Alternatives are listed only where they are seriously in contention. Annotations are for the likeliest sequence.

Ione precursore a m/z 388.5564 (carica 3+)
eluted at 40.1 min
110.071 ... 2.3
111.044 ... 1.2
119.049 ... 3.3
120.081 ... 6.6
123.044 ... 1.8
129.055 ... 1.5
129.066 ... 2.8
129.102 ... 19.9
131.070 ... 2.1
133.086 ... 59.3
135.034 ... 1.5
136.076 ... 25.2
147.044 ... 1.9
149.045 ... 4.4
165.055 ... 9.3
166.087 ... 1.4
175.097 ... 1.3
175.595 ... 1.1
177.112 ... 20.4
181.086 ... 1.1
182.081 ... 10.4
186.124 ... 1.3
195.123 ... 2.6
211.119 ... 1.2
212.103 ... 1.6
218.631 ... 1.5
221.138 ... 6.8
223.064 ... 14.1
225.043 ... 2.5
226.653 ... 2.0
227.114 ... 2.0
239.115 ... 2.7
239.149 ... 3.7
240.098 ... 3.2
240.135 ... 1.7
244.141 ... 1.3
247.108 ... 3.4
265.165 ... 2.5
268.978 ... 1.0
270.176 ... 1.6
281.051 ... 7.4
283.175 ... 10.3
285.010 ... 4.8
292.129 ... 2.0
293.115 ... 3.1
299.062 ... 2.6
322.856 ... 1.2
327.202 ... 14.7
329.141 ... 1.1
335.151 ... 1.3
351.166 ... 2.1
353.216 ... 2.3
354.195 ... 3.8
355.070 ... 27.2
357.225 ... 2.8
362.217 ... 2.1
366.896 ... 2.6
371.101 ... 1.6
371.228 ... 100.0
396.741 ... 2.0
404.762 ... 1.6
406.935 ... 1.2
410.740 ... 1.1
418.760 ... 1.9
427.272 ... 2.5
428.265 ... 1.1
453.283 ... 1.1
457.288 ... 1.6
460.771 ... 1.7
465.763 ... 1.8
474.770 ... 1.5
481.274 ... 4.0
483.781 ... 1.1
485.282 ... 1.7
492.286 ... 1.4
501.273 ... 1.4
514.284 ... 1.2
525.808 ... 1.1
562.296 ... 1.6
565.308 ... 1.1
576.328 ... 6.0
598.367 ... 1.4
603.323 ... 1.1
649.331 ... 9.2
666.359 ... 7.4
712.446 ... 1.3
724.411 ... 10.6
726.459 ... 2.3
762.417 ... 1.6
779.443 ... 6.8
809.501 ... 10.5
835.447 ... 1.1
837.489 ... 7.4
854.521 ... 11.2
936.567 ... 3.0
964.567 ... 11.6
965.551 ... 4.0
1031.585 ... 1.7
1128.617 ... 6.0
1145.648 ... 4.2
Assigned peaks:
y1: 182.08
y5: 666.36
y6: 779.44
b7: 854.52
y2-H2O: 292.13
y2-NH3: 293.12
y4-NH3: 562.30
y5-NH3: 649.33
y6-NH3: 762.42
b2-H2O: 239.12
b2-NH3: 240.10
b4-NH3: 481.27
b6-NH3: 724.41
b6-H2O++: 362.22
b7-NH3: 837.49
b7-H2O++: 418.76
b8-H2O: 964.57
b8-NH3: 965.55
a3: 357.23
internal-SRLQ: 485.28
Y immonium: 136.08
Likeliest peptide: QQKLSRLQY
Reliability: 99%
Modifications: none
Molecular formula: C51H86N16O15
Mass error: +1.3 ppm
Explained intensity: 23%
Bond coverage: 4 of 8
Source protein: Integrin alpha-3 (ITGA3, P26006)
Position in protein: 636-644
Residues the ladder does not order: Q1-K3, S5-L7

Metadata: Organism(s): Homo sapiens. Sample details: material: primary tumor tissue (colon); clinical group: colorectal adenocarcinoma; extract: HLA class I peptides (W6/32 immunoprecipitation). Digestion: none; peptides measured without protease treatment. The experiment used Orbitrap Ascend as its mass spectrometer.